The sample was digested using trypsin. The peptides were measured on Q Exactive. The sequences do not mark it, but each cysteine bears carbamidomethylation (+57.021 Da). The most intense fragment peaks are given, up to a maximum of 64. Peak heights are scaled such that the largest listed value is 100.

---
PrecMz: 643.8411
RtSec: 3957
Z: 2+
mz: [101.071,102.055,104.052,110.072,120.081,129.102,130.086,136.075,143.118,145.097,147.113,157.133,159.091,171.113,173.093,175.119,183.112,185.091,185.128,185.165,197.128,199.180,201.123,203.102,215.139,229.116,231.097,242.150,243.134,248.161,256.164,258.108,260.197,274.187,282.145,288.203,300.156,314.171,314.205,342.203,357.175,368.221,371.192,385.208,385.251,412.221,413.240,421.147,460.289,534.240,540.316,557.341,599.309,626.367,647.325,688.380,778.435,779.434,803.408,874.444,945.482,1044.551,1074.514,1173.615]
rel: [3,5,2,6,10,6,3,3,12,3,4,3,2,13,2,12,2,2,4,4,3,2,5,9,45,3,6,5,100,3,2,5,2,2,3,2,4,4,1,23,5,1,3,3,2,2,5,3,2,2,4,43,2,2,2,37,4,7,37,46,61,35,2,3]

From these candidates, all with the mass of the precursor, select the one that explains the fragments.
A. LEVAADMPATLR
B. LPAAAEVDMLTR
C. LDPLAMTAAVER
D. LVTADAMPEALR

LEVAADMPATLR, labeled A. Totals of matched b and y ions: 13 for A, 2 for B, 3 for C and 6 for D.

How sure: firm, 99%
Ion assignments:
ion	m/z
Imm-E	102.06
Imm-M	104.05
int VA-28	143.12
int AT-28	145.10
int VA	171.11
int AT	173.09
y1	175.12
a2	215.14
int VAA	242.15
b2	243.13
int AAD	258.11
int EVA-18	282.15
y2	288.20
int EVA	300.16
a3	314.21
b3	342.20
int VAAD	357.18
int EVAA	371.19
b4	413.24
y4	460.29
y5-17	540.32
y5	557.34
b6	599.31
y6	688.38
y7	803.41
y8	874.44
y9	945.48
y10	1044.55